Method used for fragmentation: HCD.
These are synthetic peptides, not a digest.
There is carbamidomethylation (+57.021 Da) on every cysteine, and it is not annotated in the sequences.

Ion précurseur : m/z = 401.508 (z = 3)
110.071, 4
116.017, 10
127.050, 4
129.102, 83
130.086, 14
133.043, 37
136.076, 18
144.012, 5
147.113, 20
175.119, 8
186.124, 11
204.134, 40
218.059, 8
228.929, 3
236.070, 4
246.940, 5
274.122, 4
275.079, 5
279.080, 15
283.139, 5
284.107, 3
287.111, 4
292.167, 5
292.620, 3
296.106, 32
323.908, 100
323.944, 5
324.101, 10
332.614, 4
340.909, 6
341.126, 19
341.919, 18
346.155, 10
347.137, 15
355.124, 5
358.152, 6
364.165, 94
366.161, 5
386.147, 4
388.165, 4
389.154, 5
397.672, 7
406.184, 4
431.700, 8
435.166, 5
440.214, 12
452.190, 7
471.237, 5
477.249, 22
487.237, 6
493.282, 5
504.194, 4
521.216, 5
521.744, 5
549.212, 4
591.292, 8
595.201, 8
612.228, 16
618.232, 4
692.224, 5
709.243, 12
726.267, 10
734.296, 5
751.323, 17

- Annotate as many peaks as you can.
  y1-H2O = 129.10 | y1-NH3 = 130.09 | a1 = 133.04 | Imm-Y = 136.08 | y1 = 147.11 | y2-H2O = 186.12 | y2 = 204.13 | int(CG) = 218.06 | int(IC) = 274.12 | int(CN) = 275.08 | int(YK) = 292.17 | a2 = 296.11 | b2 = 324.10 | y3-H2O = 346.16 | y3-NH3 = 347.14 | b5-NH3++ = 355.12 | y3 = 364.17 | int(CNI) = 388.17 | y7-NH3++ = 431.70 | b3-NH3 = 435.17 | y7++ = 440.21 | y4 = 477.25 | y8++ = 521.74 | y5 = 591.29 | b4-NH3 = 595.20 | b4 = 612.23 | b5-NH3 = 709.24 | b5 = 726.27 | y6-NH3 = 734.30 | y6 = 751.32

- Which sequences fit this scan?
  - CYKCNICGK	near certain, 99%

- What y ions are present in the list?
  y1, y2, y3, y4, y5, y6, y7 and y8.

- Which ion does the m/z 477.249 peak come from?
  The ion y4 accounts for m/z 477.249: the last 4 residues (ICGK), charge 1+.

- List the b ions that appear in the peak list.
  b2, b4 and b5.